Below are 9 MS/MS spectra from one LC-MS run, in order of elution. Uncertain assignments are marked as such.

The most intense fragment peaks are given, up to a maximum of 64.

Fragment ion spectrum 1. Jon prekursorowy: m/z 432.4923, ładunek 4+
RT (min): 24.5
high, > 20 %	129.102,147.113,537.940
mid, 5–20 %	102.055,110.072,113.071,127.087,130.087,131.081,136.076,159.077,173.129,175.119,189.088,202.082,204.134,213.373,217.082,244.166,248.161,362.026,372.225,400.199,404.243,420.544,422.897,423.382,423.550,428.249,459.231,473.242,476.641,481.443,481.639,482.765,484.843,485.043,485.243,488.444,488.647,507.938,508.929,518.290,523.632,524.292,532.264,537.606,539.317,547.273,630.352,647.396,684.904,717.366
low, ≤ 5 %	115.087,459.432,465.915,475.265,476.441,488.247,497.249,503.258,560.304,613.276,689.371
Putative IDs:
  GTSNATRIPAKTTPSPK | 90%
Modifications: none; Error: +1.6 ppm; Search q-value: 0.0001; Protein's organism: Mus musculus; Neutral mass: 1725.940 Da
Ion assignments:
129.10,y1-H2O
147.11,y1
130.09,y1-NH3
131.08,a2
244.17,y2
159.08,b2
523.63,y15^3+
630.35,y6
428.25,y4

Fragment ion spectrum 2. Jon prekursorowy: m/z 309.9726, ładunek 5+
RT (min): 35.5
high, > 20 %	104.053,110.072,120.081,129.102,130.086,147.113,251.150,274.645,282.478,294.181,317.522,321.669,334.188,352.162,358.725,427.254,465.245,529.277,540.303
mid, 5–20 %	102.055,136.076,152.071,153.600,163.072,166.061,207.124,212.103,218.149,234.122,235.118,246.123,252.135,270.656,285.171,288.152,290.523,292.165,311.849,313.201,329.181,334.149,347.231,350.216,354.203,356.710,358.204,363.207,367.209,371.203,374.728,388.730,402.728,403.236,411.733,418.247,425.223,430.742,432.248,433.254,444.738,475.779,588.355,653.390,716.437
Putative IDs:
  MLHVDPHQRLTAK | 90%
Modifications: none; Error: +1.3 ppm; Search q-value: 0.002; Protein's organism: Mus musculus; Neutral mass: 1544.827 Da
Ion assignments:
317.52,y8^3+
129.10,y1-H2O
427.25,y7^2+
147.11,y1
130.09,y1-NH3
110.07,immonium H
104.05,immonium M
465.25,internal LHVD
358.73,y6^2+
352.16,internal HVD
285.17,y7^3+
218.15,y2
350.22,internal LHV
475.78,y8^2+
418.25,y7-H2O^2+
716.44,y6

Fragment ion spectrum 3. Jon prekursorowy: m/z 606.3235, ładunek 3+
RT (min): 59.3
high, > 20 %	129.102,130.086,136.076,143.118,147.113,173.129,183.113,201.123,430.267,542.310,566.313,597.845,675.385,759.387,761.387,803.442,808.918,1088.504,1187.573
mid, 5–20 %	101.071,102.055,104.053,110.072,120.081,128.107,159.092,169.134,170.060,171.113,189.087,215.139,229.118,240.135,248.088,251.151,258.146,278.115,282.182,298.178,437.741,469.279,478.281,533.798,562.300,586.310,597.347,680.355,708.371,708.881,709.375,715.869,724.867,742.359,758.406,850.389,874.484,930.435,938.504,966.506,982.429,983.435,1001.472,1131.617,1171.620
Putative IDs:
  VTVSATSPLMREDPSVK | 90%
Modifications: none; Error: +4.7 ppm; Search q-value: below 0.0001; Neutral mass: 1815.949 Da
Ion assignments:
430.27,y4
201.12,b2
173.13,a2
759.39,y14^2+
147.11,y1
129.10,y1-H2O
183.11,b2-H2O
130.09,y1-NH3
808.92,y15^2+
715.87,y13^2+
680.36,y12^2+
1171.62,y10
282.18,b3-H2O
102.06,immonium E
586.31,y10^2+
104.05,immonium M
742.36,internal PLMRED
240.14,internal VSA-H2O
298.18,internal SPL
258.15,internal VSA

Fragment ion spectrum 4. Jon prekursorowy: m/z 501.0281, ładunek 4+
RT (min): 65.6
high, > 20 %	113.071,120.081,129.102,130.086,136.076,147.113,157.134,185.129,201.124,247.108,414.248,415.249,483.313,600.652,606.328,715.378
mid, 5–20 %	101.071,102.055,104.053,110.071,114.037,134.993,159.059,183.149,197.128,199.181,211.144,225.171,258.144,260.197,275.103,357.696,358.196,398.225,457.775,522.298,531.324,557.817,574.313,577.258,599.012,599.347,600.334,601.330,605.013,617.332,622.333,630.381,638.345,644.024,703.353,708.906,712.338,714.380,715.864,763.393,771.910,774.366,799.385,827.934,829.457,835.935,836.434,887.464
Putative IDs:
  ALARFAQEAEAARVELQK | 90%
Modifications: none; Error: +1.5 ppm; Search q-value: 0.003; Protein's organism: Mus musculus; Neutral mass: 2000.083 Da
Ion assignments:
129.10,y1-H2O
606.33,y16^3+
157.13,a2
147.11,y1
130.09,y1-NH3
120.08,immonium F
185.13,b2
101.07,immonium Q
102.06,immonium E
557.82,y10^2+
644.02,y17^3+
599.35,y5-NH3
258.14,y2-NH3
622.33,y11^2+
630.38,b6
457.78,y8^2+
522.30,y9^2+
887.46,b8

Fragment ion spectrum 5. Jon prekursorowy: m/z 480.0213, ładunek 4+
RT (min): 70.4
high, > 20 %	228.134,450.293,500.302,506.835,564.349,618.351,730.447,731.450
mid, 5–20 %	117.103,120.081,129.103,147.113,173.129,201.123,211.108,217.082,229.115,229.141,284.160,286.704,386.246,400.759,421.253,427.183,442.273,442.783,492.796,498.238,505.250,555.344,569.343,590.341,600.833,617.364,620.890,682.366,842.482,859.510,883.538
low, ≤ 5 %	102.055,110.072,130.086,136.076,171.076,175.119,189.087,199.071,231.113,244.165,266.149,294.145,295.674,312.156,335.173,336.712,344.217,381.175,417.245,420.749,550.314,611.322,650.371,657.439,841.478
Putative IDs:
  GRGFSIVTDTPELQRLK | 90%
Modifications: none; Error: +4.2 ppm; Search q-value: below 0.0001; Protein's organism: Mus musculus; Neutral mass: 1916.056 Da
Ion assignments:
442.27,y7^2+
883.54,y7
600.83,y10^2+
120.08,immonium F
505.25,b5
492.80,y8^2+
147.11,y1
129.10,y1-H2O
102.06,immonium E
650.37,y11^2+
657.44,y5
550.31,y9^2+
130.09,y1-NH3

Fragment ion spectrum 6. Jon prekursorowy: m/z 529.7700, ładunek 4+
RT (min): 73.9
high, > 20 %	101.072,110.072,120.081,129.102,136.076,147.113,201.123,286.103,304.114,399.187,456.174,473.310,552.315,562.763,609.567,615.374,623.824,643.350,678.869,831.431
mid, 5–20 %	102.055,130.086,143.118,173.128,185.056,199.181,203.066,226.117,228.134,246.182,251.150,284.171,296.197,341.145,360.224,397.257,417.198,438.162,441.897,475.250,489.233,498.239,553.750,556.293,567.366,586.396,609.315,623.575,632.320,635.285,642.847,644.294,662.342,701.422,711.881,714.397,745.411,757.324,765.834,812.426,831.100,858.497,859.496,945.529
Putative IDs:
  EEMARHLQEYQDLLNVK | 99%
Modifications: none; Error: +4.2 ppm; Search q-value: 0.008; Protein's organism: Mus musculus; Neutral mass: 2115.051 Da
Ion assignments:
110.07,immonium H
136.08,immonium Y
147.11,y1
473.31,y4
562.76,b9^2+
129.10,y1-H2O
101.07,immonium Q
130.09,y1-NH3
553.75,b9-H2O^2+
360.22,y3
765.83,b12^2+
701.42,y6
757.32,b12-NH3^2+
644.29,b10^2+
489.23,b8-H2O^2+
498.24,b8^2+
246.18,y2
586.40,y5
102.06,a1
635.29,b10-H2O^2+

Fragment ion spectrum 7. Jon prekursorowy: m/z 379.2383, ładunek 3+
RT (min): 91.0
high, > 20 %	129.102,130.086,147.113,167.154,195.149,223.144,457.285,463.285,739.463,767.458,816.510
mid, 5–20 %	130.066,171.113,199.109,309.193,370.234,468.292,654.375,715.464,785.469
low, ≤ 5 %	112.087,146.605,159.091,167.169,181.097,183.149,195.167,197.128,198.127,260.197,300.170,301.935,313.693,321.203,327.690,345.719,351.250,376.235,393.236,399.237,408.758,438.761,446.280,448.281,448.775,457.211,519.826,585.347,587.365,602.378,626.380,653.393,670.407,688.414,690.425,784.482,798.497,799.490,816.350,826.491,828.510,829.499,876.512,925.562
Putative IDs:
  LPKALCLHLK | 60%
Neutral mass: 1134.693 Da
Ion assignments:
130.09,y1-NH3
129.10,y1-H2O
463.29,y8^2+
147.11,y1
739.46,b7
370.23,b7^2+
309.19,y8^3+
626.38,b6
925.56,y8
183.15,a2
313.69,b6^2+
438.76,b8^2+
876.51,b8
197.13,b4-NH3^2+
260.20,y2
399.24,y7^2+

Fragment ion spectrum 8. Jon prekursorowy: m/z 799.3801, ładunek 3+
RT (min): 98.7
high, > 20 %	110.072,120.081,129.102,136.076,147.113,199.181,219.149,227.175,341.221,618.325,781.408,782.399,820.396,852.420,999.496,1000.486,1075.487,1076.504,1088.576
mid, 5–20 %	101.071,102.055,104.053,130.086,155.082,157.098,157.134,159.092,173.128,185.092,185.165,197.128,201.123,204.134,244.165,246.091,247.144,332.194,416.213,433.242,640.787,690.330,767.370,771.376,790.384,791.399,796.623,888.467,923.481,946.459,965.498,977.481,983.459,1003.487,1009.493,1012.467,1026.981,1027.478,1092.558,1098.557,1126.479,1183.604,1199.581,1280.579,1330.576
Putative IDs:
  LIEGCFEGYNATVFAYGQTGAGK | 90%
Modifications: none; Error: +1.3 ppm; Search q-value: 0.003; Protein's organism: Mus musculus; Neutral mass: 2395.118 Da
Ion assignments:
120.08,immonium F
999.50,y10
136.08,immonium Y
199.18,a2
852.42,y9
147.11,y1
618.33,y7
219.15,internal VF-CO
129.10,y1-H2O
227.18,b2
101.07,immonium Q
130.09,y1-NH3
247.14,internal VF
1280.58,b12-H2O
332.19,y4
204.13,y2
433.24,y5
201.12,internal TV
173.13,internal TV-CO
1098.56,y11
102.06,immonium E
416.21,y5-NH3
1126.48,b10

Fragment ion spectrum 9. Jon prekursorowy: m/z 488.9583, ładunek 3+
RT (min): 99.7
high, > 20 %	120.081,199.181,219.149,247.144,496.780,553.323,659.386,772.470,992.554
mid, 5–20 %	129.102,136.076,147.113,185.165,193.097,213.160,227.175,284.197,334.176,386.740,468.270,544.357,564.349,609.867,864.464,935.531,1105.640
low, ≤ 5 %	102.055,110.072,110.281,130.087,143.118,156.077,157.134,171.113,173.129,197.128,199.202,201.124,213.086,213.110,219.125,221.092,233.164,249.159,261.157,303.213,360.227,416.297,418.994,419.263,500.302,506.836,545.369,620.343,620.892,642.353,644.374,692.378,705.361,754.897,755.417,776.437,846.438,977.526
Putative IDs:
  FVLLGYLDQLRK | 99%
Modifications: none; Error: +2.1 ppm; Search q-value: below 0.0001; Protein's organism: Mus musculus; Neutral mass: 1463.853 Da
Ion assignments:
120.08,immonium F
219.15,a2
992.55,y8
199.18,internal LL-CO
496.78,y8^2+
247.14,b2
659.39,y5
553.32,y9^2+
772.47,y6
136.08,immonium Y
609.87,y10^2+
544.36,y4
227.18,internal LL
1105.64,y9
284.20,internal LLG
193.10,internal GY-CO
935.53,y7
468.27,y7^2+
147.11,y1
386.74,y6^2+
334.18,internal LGY
129.10,y1-H2O
213.16,internal VL
185.17,internal VL-CO
221.09,internal GY
143.12,internal LG-CO
171.11,internal LG
360.23,b3
130.09,y1-NH3
303.21,y2
416.30,y3
642.35,y5-NH3

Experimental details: Taxonomy: Mus musculus. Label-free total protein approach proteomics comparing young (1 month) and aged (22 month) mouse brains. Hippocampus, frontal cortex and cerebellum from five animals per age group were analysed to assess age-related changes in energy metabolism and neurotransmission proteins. Experimental condition: strain: C57BL/10J; extract: SDS lysate, MED FASP LysC and trypsin digest. Peptides were produced with trypsin as the protease. How were the spectra acquired? On Q Exactive HF, using HCD.